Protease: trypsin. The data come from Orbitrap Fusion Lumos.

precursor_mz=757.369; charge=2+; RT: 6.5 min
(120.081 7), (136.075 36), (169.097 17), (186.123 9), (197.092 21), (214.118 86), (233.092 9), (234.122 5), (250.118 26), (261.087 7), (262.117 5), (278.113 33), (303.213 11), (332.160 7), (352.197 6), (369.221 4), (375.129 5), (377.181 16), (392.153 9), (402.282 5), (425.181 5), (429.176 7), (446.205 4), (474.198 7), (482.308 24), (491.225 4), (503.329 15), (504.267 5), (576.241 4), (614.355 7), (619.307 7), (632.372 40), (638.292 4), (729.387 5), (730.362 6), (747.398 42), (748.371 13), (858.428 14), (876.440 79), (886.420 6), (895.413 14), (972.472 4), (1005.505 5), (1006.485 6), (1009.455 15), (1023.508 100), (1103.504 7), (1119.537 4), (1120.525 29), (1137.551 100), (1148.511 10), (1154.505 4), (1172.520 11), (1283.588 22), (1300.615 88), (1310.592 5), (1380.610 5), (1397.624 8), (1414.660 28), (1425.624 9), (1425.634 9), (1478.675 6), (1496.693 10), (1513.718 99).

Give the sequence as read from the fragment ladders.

The precursor ion (m/z 757.369, charge 2+) has a neutral mass of 1512.723 Da.

Reading the y ions from the C-terminus, with water plus a proton (19.018) as the start:
y2 303.213: +284.195 = a gap (could be K + R, in either order)
y3 402.282: +99.069 = V
y4 503.329: +101.047 = T
y5 632.372: +129.043 = E
y6 747.398: +115.026 = D
y7 876.440: +129.042 = E
y8 1023.508: +147.068 = F
y9 1137.551: +114.043 = N
y10 1300.615: +163.064 = Y
y11 1414.660: +114.045 = N
Delta (MH+ - last y): 99.07 = V

b ladder, starting at 1.007 for a proton, read from the N-terminus:
b2 214.118: +213.111 = a gap (could be G + R, or N + V, in either order)
b3 377.181: +163.063 = Y
b4 491.225: +114.044 = N
b5 638.292: +147.067 = F

Reading, N- to C-terminus: VNYNFEDETV<284.195> (unresolved stretches are given as masses).

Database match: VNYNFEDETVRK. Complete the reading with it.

The gap of 284.195 is RK, calculated 284.196.
The whole peptide comes to 1512.721 Da, against 1512.723 measured.

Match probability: 99%
Labelled peaks:
  303.213 y2
  402.282 y3
  503.329 y4
  632.372 y5
  747.398 y6
  876.440 y7
  1023.508 y8
  1137.551 y9
  1300.615 y10
  1414.660 y11
  214.118 b2
  377.181 b3
  491.225 b4
  638.292 b5
  614.355 y5-H2O
  729.387 y6-H2O
  858.428 y7-H2O
  1005.505 y8-H2O
  1006.485 y8-NH3
  1119.537 y9-H2O
  1120.525 y9-NH3
  1283.588 y10-NH3
  1397.624 y11-NH3
  197.092 b2-NH3
  474.198 b4-NH3
  186.123 a2
  1513.718 precursor
  234.122 int. NF-CO
  250.118 int. NY-CO
  262.117 int. NF
  278.113 int. NY
  392.153 int. NYN
  425.181 int. YNF
  120.081 F immonium
  136.075 Y immonium